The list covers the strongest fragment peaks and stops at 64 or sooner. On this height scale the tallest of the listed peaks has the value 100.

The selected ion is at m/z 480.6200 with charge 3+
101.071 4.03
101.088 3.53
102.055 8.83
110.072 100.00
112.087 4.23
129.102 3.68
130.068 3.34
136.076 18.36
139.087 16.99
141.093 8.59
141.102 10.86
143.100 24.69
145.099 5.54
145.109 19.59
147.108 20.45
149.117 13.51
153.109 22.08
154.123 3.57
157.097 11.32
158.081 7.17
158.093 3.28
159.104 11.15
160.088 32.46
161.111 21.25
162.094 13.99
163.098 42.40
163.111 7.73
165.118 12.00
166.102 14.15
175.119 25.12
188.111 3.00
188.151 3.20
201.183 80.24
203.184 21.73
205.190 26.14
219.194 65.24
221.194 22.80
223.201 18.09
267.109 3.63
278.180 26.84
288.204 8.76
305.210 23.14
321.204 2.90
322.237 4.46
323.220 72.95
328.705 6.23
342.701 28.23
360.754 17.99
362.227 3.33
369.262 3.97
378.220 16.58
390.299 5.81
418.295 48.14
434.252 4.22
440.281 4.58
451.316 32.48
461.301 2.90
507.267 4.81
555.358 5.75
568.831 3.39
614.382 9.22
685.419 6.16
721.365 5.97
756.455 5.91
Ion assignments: immonium H at 110.072; b1 at 418.295; y1 at 451.316; b3(2+) at 342.701; b2(2+) at 278.180; whole tag at 305.210; immonium Y at 136.076; b4(2+) at 378.220; y2 at 614.382; immonium E at 102.055; y3 at 685.419; y4 at 756.455; a1 at 390.299; b2 at 555.358; y5-H2O(2+) at 434.252
Putative peptide: (itraq8)-LHEAAYK(itraq8)
Confidence: 99%
Calculated monoisotopic mass: 1438.8394 Da
Precursor mass error: -0.8 ppm
Intensity explained: 31%
Protein match: Ubiquinol-cytochrome c reductase core protein 2a (A0A3Q1FGR6)
Protein positions: 183-189
Organism: Acanthochromis polyacanthus
Precursor neutral mass: 1438.838 Da
Order not fixed by the main ion series: none

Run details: This one is from Acanthochromis polyacanthus. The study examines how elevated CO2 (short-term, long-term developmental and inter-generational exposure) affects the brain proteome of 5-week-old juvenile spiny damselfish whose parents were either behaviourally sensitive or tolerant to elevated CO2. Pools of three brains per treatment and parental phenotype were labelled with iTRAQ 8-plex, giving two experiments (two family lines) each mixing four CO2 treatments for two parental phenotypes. Whole brain proteins from AllPrep flow-through, acetone precipitated, urea lysis, trypsin digestion, Sep-Pak desalting, iTRAQ 8-plex labelling of pooled samples, SCX fractionation into 15 fractions, nanoLC-MS/MS on Q Exactive HF, positive mode, top-10 HCD, three technical replicates. Recorded for this sample: material: whole brain; time: juvenile, 5 weeks old; extract: protein, tryptic peptides, SCX fractionated; mixed channels: control and elevated CO2 (short-term, long-term, inter-generational) for sensitive and tolerant parental phenotypes. Proteins were cut into peptides with trypsin. Measurements were performed with Q Exactive HF as the instrument.